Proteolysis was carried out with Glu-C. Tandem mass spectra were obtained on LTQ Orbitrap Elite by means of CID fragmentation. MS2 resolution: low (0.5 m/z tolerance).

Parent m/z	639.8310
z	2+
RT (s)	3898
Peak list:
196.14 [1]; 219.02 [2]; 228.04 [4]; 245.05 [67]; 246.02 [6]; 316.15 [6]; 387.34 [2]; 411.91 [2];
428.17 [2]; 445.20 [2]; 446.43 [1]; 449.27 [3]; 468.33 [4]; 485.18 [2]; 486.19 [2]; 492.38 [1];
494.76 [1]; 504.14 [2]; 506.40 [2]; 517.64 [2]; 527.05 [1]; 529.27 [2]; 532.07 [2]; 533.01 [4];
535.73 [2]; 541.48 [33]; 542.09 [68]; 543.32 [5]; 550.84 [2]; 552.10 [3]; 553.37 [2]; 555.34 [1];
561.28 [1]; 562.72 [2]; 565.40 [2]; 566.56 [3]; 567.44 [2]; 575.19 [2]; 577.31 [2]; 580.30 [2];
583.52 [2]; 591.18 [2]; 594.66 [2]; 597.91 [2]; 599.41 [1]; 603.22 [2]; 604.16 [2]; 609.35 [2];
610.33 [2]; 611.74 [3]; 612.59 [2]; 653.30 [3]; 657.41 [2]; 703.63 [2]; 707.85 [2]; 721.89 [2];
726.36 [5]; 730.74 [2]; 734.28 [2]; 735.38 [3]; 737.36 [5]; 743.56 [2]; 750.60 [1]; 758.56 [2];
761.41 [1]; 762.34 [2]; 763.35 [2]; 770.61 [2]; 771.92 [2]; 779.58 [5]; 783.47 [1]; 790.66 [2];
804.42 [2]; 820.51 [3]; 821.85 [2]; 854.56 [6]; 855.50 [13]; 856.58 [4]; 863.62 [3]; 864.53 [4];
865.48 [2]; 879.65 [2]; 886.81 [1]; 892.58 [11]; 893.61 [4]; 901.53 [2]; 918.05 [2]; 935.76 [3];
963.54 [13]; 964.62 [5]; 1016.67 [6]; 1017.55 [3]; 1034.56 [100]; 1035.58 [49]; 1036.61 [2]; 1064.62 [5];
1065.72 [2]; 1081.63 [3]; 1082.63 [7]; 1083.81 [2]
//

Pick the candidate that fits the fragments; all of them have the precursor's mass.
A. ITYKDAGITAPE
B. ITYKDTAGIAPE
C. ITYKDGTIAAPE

Choose C, ITYKDGTIAAPE. Looking at matched b and y ions, we get 11 for A, 13 for B and 15 for C.

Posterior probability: 99%
Identified fragments: b10 (1034.56) | y2 (245.05) | b10 iso1 (1035.58) | b9 (963.54) | b8 (892.58) | y3 (316.15) | b10-H2O (1016.67) | y10 (1064.62) | b9 iso1 (964.62) | b7 (779.58) | b8 iso1 (893.61) | a8 (864.53) | b5-H2O (603.22) | y10 iso1 (1065.72) | b7-NH3 (762.34) | y9 (901.53)